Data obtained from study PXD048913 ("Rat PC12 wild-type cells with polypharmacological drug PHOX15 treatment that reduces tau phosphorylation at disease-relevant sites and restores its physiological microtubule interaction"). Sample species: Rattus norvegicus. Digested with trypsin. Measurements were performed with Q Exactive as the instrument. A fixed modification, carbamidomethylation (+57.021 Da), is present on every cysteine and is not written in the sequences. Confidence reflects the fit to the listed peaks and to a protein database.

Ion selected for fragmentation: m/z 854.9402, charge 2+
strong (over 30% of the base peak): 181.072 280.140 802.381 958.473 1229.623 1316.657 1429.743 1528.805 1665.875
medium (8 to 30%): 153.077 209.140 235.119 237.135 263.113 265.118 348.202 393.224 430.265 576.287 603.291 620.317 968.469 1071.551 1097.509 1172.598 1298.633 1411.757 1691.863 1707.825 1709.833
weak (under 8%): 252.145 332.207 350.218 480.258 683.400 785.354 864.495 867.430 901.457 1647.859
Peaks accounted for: a1 = 153.077, b1 = 181.072, a2 = 252.145, internal-TY = 265.118, b2 = 280.140, b3 = 393.224, b4 = 480.258, y4 = 576.287, b6-18 = 620.317, y6-17 = 785.354, y6 = 802.381, y7 = 901.457, y8 = 958.473, y9 = 1071.551, y10 = 1172.598, y11 = 1229.623, y12-18 = 1298.633, y12 = 1316.657, y13 = 1429.743, y14 = 1528.805
Matches: {"(+43.01)-HVLSGTLGVPEHTYR": "fairly high, 90%"}
Modifications: carbamylation on the N-terminus; Formula: C75H117N23O23; Precursor mass error: -2.0 ppm; Matched intensity: 74%; Bond coverage: 10 of 14; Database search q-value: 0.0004; From protein: Thy-1 membrane glycoprotein (Thy1, P01830); Organism: Rattus norvegicus; Observed mass: 1707.866 Da; Residues the ladder does not order: P10-E11, H12-R15